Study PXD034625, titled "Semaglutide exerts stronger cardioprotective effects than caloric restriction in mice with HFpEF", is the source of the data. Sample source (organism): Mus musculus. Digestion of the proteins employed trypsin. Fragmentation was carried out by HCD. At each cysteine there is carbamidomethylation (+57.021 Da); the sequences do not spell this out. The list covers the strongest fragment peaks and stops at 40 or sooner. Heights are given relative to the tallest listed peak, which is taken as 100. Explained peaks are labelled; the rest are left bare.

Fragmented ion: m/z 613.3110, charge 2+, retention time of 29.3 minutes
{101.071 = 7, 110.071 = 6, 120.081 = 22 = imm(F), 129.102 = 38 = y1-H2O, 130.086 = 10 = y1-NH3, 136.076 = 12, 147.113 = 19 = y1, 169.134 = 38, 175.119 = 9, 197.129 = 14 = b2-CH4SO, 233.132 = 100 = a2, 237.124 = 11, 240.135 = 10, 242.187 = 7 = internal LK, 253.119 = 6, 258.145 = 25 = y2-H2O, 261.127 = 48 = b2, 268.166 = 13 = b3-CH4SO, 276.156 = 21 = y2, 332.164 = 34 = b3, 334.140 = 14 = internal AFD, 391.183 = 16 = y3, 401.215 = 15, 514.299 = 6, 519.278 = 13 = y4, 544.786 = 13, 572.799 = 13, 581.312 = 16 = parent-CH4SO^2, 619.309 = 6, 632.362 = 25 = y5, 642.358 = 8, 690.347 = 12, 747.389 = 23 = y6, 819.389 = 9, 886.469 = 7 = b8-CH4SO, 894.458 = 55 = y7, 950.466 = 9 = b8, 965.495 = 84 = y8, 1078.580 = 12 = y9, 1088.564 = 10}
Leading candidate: M(ox)LAFDLKDEK
Estimated confidence: secure, 99%
Modifications: oxidation on M1
Elemental formula: C54H88N12O18S
Error: +1.2 ppm
Cleavages seen: 9 of 9
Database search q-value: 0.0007
Neutral mass: 1224.607 Da
Termini: one end was not made by the enzyme